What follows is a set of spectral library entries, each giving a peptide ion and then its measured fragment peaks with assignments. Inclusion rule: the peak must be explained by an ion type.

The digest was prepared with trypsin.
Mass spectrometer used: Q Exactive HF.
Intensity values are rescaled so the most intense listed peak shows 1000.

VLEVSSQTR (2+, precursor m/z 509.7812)
101.071[45] Imm-Q
102.055[34] Imm-E
158.091[81] y1-NH3
175.118[210] y1
185.164[826] a2
213.159[389] b2
215.139[91] internal LE-CO
243.133[103] internal LE
276.165[43] y2
342.202[102] b3
387.199[32] y3-NH3
404.221[47] y3
491.254[118] y4
561.256[36] y5-NH3
578.287[517] y5
677.356[555] y6
788.386[121] y7-H2O
806.397[1000] y7
919.482[137] y8
Estimated confidence: very high, 99%

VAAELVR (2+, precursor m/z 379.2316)
112.087[99] Imm-R-NH3
143.117[671] a2
157.109[67] y1-H2O
158.092[199] y1-NH3
171.112[351] b2
175.118[1000] y1
242.151[71] b3
257.161[83] y2-NH3
387.272[194] y3
516.312[168] y4
587.349[909] y5
658.388[865] y6
Estimated confidence: high, 95%

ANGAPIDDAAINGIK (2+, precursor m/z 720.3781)
129.102[235] y1-H2O
130.086[71] y1-NH3
147.112[133] y1
169.060[53] b2-NH3
172.070[76] internal NG
183.149[374] internal PI-CO
186.087[286] b2
211.143[114] internal PI
225.097[177] b3-H2O
226.081[90] b3-NH3
228.133[51] internal IN
243.108[1000] b3
286.149[161] a4
296.133[176] b4-H2O
297.118[51] b4-NH3
314.144[97] b4
326.169[110] internal PID
431.260[200] y4
441.196[103] internal PIDD
512.231[53] internal PIDDA
544.342[68] y5
563.806[283] y11^2
583.271[159] internal PIDDAA
615.377[90] y6
686.412[103] y7
801.449[113] y8
916.468[419] y9
1029.557[119] y10
1109.566[54] y11-NH3
1126.606[797] y11
Estimated confidence: very high, 99%

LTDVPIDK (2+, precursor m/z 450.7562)
129.102[420] y1-H2O
130.086[93] y1-NH3
147.112[135] y1
187.143[277] a2
197.128[108] b2-H2O
215.138[146] b2
244.129[82] y2-H2O
262.139[295] y2
312.156[101] b3-H2O
326.169[188] internal PID
330.164[67] b3
375.223[69] y3
454.266[56] y4-H2O
472.276[1000] y4
571.344[208] y5
686.371[243] y6
787.419[218] y7
Estimated confidence: very high, 99%